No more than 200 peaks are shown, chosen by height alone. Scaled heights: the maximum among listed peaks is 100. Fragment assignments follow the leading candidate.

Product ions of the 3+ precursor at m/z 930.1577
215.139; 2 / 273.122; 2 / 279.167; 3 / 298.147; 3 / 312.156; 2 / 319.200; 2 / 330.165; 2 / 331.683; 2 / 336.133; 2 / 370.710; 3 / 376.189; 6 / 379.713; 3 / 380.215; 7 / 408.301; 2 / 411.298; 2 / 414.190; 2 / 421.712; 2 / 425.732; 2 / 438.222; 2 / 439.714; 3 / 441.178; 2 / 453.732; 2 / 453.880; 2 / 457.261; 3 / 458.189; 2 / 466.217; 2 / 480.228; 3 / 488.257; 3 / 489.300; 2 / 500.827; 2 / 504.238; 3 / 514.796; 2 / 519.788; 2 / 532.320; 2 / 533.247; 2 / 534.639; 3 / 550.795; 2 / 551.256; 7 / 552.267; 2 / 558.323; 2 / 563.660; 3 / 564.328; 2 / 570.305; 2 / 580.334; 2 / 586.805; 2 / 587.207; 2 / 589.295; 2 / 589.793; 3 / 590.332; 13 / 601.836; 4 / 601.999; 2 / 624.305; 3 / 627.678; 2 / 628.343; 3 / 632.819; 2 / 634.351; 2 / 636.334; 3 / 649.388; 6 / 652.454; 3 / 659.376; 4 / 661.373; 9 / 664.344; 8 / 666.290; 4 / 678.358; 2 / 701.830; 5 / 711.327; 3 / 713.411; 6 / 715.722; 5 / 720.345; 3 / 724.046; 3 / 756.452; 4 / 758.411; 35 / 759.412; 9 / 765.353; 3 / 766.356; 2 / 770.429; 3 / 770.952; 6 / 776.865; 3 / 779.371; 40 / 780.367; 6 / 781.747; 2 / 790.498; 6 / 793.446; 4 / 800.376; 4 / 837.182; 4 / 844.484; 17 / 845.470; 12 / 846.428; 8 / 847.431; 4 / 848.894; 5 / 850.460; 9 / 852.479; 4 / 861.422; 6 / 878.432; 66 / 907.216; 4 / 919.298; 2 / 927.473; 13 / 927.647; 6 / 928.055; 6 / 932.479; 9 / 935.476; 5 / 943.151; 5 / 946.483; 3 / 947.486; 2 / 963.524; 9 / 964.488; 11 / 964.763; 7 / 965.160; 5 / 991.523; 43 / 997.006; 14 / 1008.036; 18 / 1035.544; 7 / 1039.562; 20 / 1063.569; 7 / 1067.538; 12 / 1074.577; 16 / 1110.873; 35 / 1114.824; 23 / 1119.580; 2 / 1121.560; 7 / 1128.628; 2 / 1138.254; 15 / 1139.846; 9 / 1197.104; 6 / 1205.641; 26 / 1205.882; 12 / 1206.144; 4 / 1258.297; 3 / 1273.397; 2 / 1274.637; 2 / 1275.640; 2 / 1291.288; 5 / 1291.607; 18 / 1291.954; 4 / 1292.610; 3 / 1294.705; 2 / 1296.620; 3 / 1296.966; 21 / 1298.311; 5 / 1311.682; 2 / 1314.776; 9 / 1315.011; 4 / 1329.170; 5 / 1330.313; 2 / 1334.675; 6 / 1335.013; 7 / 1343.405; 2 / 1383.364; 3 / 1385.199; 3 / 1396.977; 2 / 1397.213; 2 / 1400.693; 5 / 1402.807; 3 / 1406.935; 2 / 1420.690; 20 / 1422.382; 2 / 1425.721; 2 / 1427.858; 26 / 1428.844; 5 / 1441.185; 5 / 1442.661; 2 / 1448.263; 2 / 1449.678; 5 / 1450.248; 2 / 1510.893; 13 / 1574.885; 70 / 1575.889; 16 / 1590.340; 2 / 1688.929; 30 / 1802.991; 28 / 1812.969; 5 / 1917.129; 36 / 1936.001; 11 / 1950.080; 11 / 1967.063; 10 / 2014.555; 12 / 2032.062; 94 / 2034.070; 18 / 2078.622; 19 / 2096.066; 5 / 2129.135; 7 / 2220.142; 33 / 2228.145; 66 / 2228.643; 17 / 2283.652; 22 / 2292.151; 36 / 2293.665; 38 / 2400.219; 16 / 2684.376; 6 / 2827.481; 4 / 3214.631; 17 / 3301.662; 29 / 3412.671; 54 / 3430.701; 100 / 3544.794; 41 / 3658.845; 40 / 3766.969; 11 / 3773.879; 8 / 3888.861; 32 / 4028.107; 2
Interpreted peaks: 601.836 -> y10²⁺; 1402.807 -> y12; 1063.569 -> y18²⁺; 376.189 -> b3; 946.483 -> b9; 850.460 -> b15²⁺; 1812.969 -> b16; 964.488 -> b17²⁺; 1008.036 -> b18²⁺; 2400.219 -> b21; 649.388 -> y11-H2O²⁺; 770.952 -> y13-H2O²⁺; 1688.929 -> y14-NH3; 947.486 -> b9 13C
Possible identities:
* FLDSLSPSVHM[+15.9949]RSLLLDSTQRLEK [90%]
Monoisotopic mass: 2787.4589 Da
Precursor error: -2.7 ppm
Intensity explained: 6%
Source protein: Ciliogenesis and planar polarity effector 1 (CPLANE1, Q9H799)
Location: 425-448
Taxon: Homo sapiens
Order not fixed by the main ion series: F1-D3, S4-S6, P7-V9, H10-R12, S13-L14, T19-R21, L22-K24

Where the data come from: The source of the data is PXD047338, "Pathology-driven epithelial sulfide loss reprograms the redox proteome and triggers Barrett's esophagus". Derived from Homo sapiens. Sample details: material: esophageal biopsy. Proteolytic enzyme: trypsin. Instrument for these spectra: timsTOF Pro 2.